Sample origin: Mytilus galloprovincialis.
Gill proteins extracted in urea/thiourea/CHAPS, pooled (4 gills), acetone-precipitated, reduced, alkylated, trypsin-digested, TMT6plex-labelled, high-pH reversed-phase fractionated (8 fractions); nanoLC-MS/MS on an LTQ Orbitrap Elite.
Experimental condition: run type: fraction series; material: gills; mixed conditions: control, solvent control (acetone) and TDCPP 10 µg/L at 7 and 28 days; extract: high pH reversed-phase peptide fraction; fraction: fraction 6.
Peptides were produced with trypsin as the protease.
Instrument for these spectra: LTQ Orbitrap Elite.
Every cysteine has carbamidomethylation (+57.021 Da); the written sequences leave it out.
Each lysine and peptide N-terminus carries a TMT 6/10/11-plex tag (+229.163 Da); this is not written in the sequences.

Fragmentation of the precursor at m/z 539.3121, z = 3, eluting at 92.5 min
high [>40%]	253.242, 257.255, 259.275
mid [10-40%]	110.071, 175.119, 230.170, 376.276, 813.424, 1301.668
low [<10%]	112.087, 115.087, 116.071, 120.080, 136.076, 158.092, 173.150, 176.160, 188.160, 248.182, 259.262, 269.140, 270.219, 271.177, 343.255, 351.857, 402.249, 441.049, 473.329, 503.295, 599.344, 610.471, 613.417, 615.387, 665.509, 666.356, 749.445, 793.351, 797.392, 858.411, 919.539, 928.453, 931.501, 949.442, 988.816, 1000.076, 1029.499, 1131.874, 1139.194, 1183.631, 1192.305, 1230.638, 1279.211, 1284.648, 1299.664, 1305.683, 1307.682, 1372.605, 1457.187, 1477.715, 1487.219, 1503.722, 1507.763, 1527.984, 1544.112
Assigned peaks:
mz,ion
112.087,imm R-NH3
120.080,imm F
136.076,imm Y
158.092,y1-NH3
175.119,y1
230.170,cleaved tag
271.177,y2-NH3
402.249,y4
503.295,y5
666.356,y6
813.424,y7
928.453,y8
1029.499,y9
Likeliest peptide: KTDFYTGGLR (prob. 0.99)
Modified residues: only the fixed ones; Calculated mass: 1614.9135 Da; Precursor error: +0.6 ppm; Matched intensity: 23%; Bond coverage: 7 of 9; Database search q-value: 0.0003; Protein match: Nuclear migration protein nudC (MGAL_10B074680, A0A8B6GXZ3); Position in protein: 36-45; Species: Mytilus galloprovincialis; Order not fixed by the main ion series: G7-L9